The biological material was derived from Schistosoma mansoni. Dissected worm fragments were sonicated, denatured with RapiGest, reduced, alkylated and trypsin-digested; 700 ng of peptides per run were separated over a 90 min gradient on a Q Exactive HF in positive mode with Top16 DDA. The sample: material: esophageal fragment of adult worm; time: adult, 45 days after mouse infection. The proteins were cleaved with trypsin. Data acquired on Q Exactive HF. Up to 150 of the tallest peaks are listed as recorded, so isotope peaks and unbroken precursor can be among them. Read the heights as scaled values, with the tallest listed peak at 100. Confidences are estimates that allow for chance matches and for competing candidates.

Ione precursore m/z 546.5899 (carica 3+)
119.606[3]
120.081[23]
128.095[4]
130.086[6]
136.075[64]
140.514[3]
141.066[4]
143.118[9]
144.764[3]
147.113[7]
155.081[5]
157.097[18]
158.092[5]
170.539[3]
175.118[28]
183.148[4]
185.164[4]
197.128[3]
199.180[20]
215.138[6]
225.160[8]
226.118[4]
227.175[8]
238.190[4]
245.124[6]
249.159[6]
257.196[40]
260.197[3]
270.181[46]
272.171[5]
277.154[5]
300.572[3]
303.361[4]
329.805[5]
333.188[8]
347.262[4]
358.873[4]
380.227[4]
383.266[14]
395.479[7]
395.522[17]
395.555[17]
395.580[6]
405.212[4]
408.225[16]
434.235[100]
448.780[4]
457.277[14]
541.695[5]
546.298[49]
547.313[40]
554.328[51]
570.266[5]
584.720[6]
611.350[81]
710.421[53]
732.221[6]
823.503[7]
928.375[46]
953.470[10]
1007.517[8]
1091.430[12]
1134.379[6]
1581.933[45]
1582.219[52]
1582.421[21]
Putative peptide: ADVFHDAGDYITASR
Certainty: 0.99
Monoisotopic mass: 1636.7481 Da | Precursor error: -0.2 ppm | Backbone bonds with an ion: 7 of 14 | From protein: N-terminal acetlytransferase-related (G4VJK0) | Protein's organism: Schistosoma mansoni
Assigned peaks: 120.081 imm F, 136.075 imm Y, 158.092 y1-NH3, 175.118 y1, 245.124 y2-NH3, 333.188 y3, 434.235 y4, 570.266 b5, 928.375 b9, 953.470 y9, 1091.430 b10
Apparently also in the isolation window: GVLLVGPPGVGK, 2+, precursor 546.84. Ions: 147.113 y1, 157.097 b2, 270.181 b3, 383.266 b4, 457.277 y5, 554.328 y6, 611.350 y7, 710.421 y8, 823.503 y9